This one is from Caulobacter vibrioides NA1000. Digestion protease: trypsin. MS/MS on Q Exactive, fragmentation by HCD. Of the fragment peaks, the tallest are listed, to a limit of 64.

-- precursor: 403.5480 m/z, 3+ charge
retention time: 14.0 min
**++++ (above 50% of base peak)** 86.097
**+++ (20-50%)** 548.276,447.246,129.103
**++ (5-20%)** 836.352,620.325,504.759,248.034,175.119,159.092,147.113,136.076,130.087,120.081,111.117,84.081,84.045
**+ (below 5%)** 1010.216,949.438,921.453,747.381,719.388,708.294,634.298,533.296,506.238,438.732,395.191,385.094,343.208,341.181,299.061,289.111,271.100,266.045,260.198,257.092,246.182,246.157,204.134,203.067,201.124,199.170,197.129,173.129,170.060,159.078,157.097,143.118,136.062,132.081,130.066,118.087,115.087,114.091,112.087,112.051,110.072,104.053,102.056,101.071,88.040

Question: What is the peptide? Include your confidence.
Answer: ISDYRGEQLK
Match confidence: very high

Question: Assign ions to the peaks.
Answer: 84.045 E-18 immonium | 84.081 K-17 immonium | 86.097 L/I immonium | 88.040 D immonium | 101.071 Q immonium | 102.056 E immonium | 112.087 R-17 immonium | 129.103 y1-18 | 130.087 y1-17 | 136.076 Y immonium | 147.113 y1 | 173.129 a2 | 201.124 b2 | 203.067 int. SD | 260.198 y2 | 438.732 y7-17^2+ | 447.246 y7^2+ | 504.759 y8^2+ | 506.238 int. YRGE | 548.276 y9^2+ | 949.438 b8